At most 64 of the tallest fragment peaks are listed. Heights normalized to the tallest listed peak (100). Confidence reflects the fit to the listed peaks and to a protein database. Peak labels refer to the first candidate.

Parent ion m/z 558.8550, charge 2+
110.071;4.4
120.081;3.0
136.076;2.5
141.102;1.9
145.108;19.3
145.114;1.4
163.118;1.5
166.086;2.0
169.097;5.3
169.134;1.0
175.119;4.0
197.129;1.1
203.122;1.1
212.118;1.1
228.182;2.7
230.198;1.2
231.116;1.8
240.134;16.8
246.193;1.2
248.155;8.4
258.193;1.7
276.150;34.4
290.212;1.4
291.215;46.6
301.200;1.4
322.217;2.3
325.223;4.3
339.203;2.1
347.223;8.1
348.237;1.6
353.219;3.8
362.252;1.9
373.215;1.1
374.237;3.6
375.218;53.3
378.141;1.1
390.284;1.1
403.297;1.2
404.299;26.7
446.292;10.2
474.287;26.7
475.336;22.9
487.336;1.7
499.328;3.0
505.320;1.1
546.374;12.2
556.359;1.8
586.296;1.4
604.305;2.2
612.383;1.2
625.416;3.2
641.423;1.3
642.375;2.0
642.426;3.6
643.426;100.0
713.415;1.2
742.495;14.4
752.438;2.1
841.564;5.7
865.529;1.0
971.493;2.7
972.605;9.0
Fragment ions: 141.102 = internal PA-CO, 145.108 = whole tag, 169.097 = internal PA, 169.134 = internal VP-CO, 197.129 = internal VP, 240.134 = internal PAA, 248.155 = a1+, 276.150 = b1+, 291.215 = y1+, 322.217 = y5++, 339.203 = internal VPAA, 347.223 = a2+, 353.219 = internal PAAL, 375.218 = b2+, 404.299 = y2+, 446.292 = a3+, 474.287 = b3+, 475.336 = y3+, 546.374 = y4+, 642.375 = b5+, 643.426 = y5+, 713.415 = b6+, 742.495 = y6+, 841.564 = y7+
Rank 1: [iTRAQ4plex]-MVVPAALK[iTRAQ4plex]
Conf.: 99%
Modified residues: an iTRAQ 4-plex tag on the N-terminus and an iTRAQ 4-plex tag on K8 | Calculated monoisotopic mass: 1115.6980 Da | Matched intensity: 84% | Bond coverage: 7 of 7 | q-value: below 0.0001 | Residues whose order the peaks leave open: none

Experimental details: Organism: Mus musculus. Experimental condition: material: sperm; itraq mix: Cmtm4 knockout and wild type. Protein digestion was performed with trypsin. Spectrometer: Q Exactive.